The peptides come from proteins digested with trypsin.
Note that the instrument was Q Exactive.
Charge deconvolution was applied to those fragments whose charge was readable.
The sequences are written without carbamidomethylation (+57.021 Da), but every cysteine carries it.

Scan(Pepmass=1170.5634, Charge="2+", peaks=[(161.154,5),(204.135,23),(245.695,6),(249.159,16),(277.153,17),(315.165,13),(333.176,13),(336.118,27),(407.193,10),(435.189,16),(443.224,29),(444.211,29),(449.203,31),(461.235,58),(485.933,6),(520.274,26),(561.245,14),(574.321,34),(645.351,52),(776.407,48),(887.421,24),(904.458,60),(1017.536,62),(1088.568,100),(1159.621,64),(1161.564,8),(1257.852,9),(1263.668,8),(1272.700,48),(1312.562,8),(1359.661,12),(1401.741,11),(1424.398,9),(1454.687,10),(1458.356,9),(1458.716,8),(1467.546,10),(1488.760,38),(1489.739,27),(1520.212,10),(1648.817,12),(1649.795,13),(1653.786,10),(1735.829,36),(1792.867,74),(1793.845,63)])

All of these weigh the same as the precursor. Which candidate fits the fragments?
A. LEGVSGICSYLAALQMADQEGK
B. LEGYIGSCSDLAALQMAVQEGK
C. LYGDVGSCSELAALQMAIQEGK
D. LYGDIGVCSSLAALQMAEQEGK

C

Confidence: 99%
Identified fragments: 204.14: y(2) | 249.16: a(2) | 277.15: b(2) | 315.17: y(3)-H2O | 333.18: y(3) | 336.12: internal YGD | 435.19: internal YGDV | 443.22: y(4)-H2O | 444.21: y(4)-NH3 | 449.20: b(4) | 461.24: y(4) | 574.32: y(5) | 645.35: y(6) | 776.41: y(7) | 887.42: y(8)-NH3 | 904.46: y(8) | 1017.54: y(9) | 1088.57: y(10) | 1159.62: y(11) | 1161.56: precursor-H2O²⁺ | 1272.70: y(12) | 1401.74: y(13) | 1488.76: y(14) | 1648.82: y(15) | 1735.83: y(16) | 1792.87: y(17)